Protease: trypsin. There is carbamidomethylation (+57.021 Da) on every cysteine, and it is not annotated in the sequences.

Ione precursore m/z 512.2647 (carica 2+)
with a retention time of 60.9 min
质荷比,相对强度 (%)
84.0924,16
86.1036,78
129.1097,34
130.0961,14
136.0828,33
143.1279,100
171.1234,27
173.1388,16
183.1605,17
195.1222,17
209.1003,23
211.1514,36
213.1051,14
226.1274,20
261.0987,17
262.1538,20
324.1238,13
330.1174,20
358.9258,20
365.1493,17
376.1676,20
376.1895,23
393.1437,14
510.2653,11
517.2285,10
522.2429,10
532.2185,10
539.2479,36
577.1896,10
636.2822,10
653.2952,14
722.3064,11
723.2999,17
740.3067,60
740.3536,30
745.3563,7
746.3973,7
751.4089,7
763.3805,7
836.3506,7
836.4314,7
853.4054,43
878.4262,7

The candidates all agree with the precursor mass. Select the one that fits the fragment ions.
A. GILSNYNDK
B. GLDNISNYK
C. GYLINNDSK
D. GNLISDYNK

A fits best.

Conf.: 99%
What each peak is:
740.3067: y6
853.4054: y7
539.2479: y4
376.1895: y3
723.2999: y6-17
365.1493: int SNY
393.1437: int YND
653.2952: y5
722.3064: y6-18
745.3563: b7-17